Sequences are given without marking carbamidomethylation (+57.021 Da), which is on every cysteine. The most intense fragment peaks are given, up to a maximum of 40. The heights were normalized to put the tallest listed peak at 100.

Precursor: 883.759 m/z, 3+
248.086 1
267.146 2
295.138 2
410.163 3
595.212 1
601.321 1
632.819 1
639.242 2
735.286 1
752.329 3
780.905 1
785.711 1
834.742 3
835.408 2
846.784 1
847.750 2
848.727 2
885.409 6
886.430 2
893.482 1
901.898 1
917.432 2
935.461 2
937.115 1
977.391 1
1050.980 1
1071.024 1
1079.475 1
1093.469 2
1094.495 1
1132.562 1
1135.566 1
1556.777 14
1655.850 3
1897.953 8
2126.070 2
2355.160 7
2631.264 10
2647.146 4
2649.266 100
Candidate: FFDNDINQVPTHCITQGIGTIMK, probability 90%
Modifications: only the fixed ones
Formula: C116H181N31O36S2
Calculated monoisotopic mass: 2648.2727 Da
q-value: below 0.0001
Neutral mass: 2648.255 Da
Annotation:
| m/z | ion |
|---|---|
| 1556.777 | y14 |
| 1655.850 | y15 |
| 1897.953 | y17 |
| 2126.070 | y19 |
| 2355.160 | y21 |
| 785.711 | y21+++ |
| 834.742 | y22+++ |
| 639.242 | b5 |
| 752.329 | b6 |
| 901.898 | b15++ |
| 1050.980 | b18++ |
| 735.286 | b6-NH3 |
| 977.391 | b8-NH3 |
| 267.146 | a2 |
| 2649.266 | p |

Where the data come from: Digestion of the proteins employed trypsin.